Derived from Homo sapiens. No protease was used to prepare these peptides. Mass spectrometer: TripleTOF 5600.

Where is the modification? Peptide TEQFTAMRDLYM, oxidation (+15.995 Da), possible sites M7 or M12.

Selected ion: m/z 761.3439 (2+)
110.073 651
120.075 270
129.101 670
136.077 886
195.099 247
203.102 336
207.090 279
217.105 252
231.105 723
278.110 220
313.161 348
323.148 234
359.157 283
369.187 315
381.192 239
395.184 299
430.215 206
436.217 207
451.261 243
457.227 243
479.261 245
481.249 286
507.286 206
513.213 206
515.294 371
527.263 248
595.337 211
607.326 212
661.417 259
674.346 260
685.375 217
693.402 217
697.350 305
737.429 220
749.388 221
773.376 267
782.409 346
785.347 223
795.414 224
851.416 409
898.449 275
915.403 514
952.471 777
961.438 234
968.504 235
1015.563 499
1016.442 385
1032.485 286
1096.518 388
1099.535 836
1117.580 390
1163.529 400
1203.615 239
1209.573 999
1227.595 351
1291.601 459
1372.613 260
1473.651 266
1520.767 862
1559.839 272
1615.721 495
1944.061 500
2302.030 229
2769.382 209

The assignment to M7 agrees with y5 at 697.350, b9 at 1096.518 and b10 at 1209.573, while the assignment to M12 does not. So it is M7: TEQFTAM(+15.99)RDLYM.

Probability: 0.99
Explained peaks: 1209.573 is b10; 136.077 is immonium Y; 1099.535 is y9-CH4SO; 952.471 is y8-CH4SO; 231.105 is b2; 915.403 is y7; 1291.601 is y10; 851.416 is y7-CH4SO; 1163.529 is y9; 1096.518 is b9; 1016.442 is y8; 1227.595 is y10-CH4SO; 203.102 is a2; 697.350 is y5; 1032.485 is b9-CH4SO; 359.157 is b3; 1372.613 is b11